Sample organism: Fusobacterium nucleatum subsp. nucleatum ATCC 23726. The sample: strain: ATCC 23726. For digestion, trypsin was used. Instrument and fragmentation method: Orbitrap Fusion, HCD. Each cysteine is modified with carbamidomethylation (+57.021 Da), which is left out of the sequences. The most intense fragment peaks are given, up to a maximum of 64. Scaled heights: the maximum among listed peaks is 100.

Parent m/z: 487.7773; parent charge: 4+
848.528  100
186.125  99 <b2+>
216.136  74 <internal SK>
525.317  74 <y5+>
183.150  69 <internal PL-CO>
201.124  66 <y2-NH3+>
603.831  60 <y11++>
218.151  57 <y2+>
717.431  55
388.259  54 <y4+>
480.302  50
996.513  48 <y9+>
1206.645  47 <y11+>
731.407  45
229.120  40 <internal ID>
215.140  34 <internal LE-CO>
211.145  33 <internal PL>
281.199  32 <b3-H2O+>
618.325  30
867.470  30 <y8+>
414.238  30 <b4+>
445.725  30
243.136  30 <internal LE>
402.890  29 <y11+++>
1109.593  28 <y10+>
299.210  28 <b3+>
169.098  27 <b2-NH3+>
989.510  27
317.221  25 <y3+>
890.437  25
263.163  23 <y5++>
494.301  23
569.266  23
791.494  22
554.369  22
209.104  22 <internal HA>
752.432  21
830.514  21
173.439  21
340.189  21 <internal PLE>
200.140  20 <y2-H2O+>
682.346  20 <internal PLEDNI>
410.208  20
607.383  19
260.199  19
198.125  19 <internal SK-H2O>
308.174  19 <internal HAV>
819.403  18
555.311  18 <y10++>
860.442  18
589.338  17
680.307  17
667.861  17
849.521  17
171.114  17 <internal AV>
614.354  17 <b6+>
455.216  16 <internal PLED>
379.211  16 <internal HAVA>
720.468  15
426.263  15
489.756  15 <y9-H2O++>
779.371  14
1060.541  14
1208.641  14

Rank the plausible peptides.
GKIDLSKPLEDNIHAVAK
Certainty: 0.99

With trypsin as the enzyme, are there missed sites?
The chain stayed uncut after K2, which makes 1.

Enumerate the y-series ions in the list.
y2, y3, y4, y5, y8, y9, y10 and y11.

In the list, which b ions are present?
b2, b3, b4 and b6.

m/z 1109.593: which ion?
Ion y10+ is the peak at m/z 1109.593: the last 10 residues (LEDNIHAVAK), charge 1+.